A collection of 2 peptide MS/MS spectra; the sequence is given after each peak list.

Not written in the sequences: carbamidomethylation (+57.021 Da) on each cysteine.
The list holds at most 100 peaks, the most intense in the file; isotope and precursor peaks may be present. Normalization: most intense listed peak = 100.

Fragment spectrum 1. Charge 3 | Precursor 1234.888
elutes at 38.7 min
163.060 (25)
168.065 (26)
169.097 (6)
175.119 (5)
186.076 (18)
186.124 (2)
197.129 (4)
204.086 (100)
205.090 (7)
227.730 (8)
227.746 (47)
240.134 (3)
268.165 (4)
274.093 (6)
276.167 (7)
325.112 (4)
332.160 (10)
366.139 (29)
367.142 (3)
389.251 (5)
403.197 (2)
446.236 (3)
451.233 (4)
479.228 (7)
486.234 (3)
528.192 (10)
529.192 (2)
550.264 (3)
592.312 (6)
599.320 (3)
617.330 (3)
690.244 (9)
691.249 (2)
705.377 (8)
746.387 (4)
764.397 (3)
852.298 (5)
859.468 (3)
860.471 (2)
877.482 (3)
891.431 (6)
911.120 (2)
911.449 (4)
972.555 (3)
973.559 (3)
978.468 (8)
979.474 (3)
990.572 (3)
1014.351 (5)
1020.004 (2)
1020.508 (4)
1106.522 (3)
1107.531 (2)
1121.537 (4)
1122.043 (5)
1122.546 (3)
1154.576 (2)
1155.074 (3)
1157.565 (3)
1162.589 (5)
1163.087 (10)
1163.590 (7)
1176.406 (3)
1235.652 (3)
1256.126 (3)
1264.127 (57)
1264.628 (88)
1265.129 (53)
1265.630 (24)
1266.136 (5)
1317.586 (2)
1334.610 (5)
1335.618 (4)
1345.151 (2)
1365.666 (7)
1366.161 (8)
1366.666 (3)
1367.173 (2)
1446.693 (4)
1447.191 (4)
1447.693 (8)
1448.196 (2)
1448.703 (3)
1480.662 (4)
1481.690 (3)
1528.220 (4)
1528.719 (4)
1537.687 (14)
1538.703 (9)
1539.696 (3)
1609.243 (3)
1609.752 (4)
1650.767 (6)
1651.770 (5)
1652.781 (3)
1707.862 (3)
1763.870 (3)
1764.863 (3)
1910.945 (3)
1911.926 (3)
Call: ITAPAYFILGGNQSGEGCVITR carrying about 1378 Da of N-glycan of unsettled composition
Probability: 0.90
Other possibilities: none
Measured neutral mass: 3701.642 Da
Fragment assignments: 175.119 = y1+, 276.167 = y2+, 389.251 = y3+, 705.377 = y6+, 891.431 = y8+, 978.468 = y9+, 1106.522 = y10+, 1334.610 = y13+, 1447.693 = y14+, 1707.862 = y16+, 1020.004 = y19++, 617.330 = b6+, 764.397 = b7+, 877.482 = b8+, 990.572 = b9+, 186.124 = y3-H2O++, 1317.586 = y13-NH3+, 197.129 = b2-H2O+, 268.165 = b3-H2O+, 599.320 = b6-H2O+, 746.387 = b7-H2O+, 859.468 = b8-H2O+, 972.555 = b9-H2O+, 168.065 = HexNAc-2H2O, 186.076 = HexNAc-H2O, 204.086 = HexNAc, 366.139 = HexHexNAc, 528.192 = Hex2HexNAc, 1162.589 = Y0++, 1264.127 = Y1++, 1365.666 = Y2++, 1446.693 = Y3++, 169.097 = AP internal, 240.134 = APA internal, 332.160 = PAY internal, 403.197 = APAY internal, 479.228 = PAYF internal, 592.312 = PAYFI internal, 205.090 = HexNAc isotope, 367.142 = HexHexNAc isotope, 529.192 = Hex2HexNAc isotope, 860.471 = b8-H2O+ isotope, 973.559 = b9-H2O+ isotope, 979.474 = y9+ isotope, 1020.508 = y19++ isotope, 1107.531 = y10+ isotope, 1163.087 = Y0++ isotope, 1163.590 = Y0++ 2nd isotope, 1264.628 = Y1++ isotope, 1265.129 = Y1++ 2nd isotope, 1265.630 = Y1++ 3rd isotope, 1335.618 = y13+ isotope, 1366.161 = Y2++ isotope, 1366.666 = Y2++ 2nd isotope, 1367.173 = Y2++ 3rd isotope, 1447.191 = Y3++ isotope, 1448.703 = y14+ isotope

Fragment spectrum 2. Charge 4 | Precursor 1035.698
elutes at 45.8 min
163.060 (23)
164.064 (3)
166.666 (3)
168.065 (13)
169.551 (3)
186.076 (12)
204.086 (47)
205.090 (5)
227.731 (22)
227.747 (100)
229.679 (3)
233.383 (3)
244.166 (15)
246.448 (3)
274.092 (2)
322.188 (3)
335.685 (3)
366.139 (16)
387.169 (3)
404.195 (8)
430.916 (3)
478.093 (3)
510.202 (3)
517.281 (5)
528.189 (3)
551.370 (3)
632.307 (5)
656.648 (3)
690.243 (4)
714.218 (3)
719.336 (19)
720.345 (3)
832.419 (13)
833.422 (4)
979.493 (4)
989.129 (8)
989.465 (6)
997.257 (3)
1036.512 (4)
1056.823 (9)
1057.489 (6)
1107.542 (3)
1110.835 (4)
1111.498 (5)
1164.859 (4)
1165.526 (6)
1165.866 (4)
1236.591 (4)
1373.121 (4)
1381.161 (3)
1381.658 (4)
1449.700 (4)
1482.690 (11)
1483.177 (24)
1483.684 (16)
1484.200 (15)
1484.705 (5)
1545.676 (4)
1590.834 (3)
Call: AIHMALN(+1378.48)CCGIAGGVEQFISDICPK
Probability: 0.90
Other possibilities: none
Chemical formula: C169H275N35O76S4
Explained intensity: 39%
Measured neutral mass: 4138.763 Da
Order not shown by the fragments: A1-H3, M4-A12, G13-V15, P24-K25
Fragment assignments: 244.166 = y2+, 404.195 = y3+, 517.281 = y4+, 632.307 = y5+, 719.336 = y6+, 832.419 = y7+, 979.493 = y8+, 1107.542 = y9+, 1236.591 = y10+, 1449.700 = y13+, 322.188 = b3+, 387.169 = y3-NH3+, 168.065 = HexNAc-2H2O, 186.076 = HexNAc-H2O, 204.086 = HexNAc, 366.139 = HexHexNAc, 528.189 = Hex2HexNAc, 1381.161 = Y0++, 1482.690 = Y1++, 205.090 = HexNAc isotope, 720.345 = y6+ isotope, 833.422 = y7+ isotope, 1381.658 = Y0++ isotope

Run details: The peptides come from proteins digested with trypsin. Fragmentation by HCD.